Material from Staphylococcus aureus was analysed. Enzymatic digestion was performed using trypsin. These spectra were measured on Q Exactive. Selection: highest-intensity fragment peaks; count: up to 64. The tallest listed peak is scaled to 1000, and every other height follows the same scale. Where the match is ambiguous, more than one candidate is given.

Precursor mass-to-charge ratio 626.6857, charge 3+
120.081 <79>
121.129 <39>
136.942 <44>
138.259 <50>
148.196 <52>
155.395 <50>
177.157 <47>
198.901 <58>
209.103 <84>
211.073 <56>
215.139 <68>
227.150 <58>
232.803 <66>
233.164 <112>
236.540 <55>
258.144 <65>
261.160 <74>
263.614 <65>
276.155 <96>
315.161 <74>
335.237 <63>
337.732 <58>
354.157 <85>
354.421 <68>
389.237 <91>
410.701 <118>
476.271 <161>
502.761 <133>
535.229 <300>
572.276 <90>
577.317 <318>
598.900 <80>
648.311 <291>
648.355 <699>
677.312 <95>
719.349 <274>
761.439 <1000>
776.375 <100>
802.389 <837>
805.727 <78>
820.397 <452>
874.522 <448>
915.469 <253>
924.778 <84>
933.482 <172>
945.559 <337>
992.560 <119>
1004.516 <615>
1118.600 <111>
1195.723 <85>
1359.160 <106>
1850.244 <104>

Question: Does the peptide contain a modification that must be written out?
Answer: None.

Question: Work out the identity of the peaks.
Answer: 761.439 = y7, 802.389 = b7-H2O, 648.355 = y6, 1004.516 = b9, 820.397 = b7, 874.522 = y8, 945.559 = y9, 577.317 = y5, 535.229 = b4, 648.311 = b5, 719.349 = b6, 915.469 = b8-H2O, 933.482 = b8, 476.271 = y4, 502.761 = b9++, 410.701 = b7++, 276.155 = y2, 389.237 = y3, 354.157 = b3-H2O, 209.103 = b2, 215.139 = int(TL), 258.144 = y2-H2O

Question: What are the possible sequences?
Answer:
#1 HAYYIATLALIATSLEK [0.99]

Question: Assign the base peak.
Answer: That peak, m/z 761.439, is y7: the last 7 residues (IATSLEK), charge 1+.

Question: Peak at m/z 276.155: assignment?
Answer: The peak at m/z 276.155 comes from y2, that is, the last 2 residues (EK), charge 1+.